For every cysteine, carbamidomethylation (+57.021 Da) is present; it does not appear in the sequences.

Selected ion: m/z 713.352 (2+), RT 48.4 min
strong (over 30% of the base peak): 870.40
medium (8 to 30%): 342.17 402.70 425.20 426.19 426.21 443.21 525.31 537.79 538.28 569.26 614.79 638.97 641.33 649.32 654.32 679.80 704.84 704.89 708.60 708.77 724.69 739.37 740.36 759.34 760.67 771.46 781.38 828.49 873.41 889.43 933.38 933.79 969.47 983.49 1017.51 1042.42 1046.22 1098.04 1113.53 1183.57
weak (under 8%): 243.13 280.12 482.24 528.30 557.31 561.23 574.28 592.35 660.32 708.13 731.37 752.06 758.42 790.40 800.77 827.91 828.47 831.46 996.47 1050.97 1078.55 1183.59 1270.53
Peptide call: ELAEIMSNLDYK
Conf.: near certain
PTMs: none; Molecular formula: C62H100N14O22S; Calculated monoisotopic mass: 1424.6857 Da; Intensity explained: 30%; Backbone bonds with an ion: 6 of 11; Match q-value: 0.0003; Source protein: Cyclodeaminase/cyclohydrolase domain-containing protein (NEF87_002880, A0ABY6HT52)
Annotation: 425.20 y3; 443.21 b4; 538.28 y4; 704.84 p-NH3²⁺; 739.37 y6; 870.40 y7; 983.49 y8; 1183.57 y10

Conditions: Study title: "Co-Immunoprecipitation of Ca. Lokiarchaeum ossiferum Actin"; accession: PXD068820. The sample comes from Candidatus Lokiarchaeum ossiferum. Conditions of this sample: material: formaldehyde-crosslinked cell lysate; treatment: anti-Lokiactin antibody pull-down; extract: immunoprecipitation, on-bead digest. The protease used was trypsin. Spectra were acquired on timsTOF HT.